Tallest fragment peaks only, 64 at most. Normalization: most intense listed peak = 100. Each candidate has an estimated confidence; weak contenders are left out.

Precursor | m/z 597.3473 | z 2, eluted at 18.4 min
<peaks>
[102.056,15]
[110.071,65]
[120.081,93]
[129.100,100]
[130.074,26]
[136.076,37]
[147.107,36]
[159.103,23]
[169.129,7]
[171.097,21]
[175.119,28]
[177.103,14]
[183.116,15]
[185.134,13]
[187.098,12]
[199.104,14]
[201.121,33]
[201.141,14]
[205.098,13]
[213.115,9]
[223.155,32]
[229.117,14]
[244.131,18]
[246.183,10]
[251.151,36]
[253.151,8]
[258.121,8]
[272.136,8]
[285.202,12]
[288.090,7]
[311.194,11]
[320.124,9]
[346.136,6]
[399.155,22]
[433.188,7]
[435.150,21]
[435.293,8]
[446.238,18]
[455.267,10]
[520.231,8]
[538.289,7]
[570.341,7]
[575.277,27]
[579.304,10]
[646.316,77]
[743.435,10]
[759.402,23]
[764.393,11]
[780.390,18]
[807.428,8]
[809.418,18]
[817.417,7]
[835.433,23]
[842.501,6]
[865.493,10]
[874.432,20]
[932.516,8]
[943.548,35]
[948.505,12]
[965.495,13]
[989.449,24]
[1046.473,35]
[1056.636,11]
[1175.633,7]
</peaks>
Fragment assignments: imm E at 102.056, imm H at 110.071, a2 at 223.155, y2 at 246.183, b2 at 251.151, b5 at 538.289, y7 at 743.435, b7 at 764.393, b8-H2O at 817.417, b8 at 835.433, y8 at 842.501, y9 at 943.548, b9 at 948.505, y10 at 1056.636
Top hit: HLTVSPEAIVK
Confidence: 0.99
Mods: none; Molecular formula: C54H92N14O16; Calculated monoisotopic mass: 1192.6816 Da; Precursor error: -1.3 ppm; Intensity explained: 22%; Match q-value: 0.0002; Cleavage: one end was not made by the enzyme; Order taken from the database: P6-E7, V10-K11

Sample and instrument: Proteins were proteolysed with trypsin.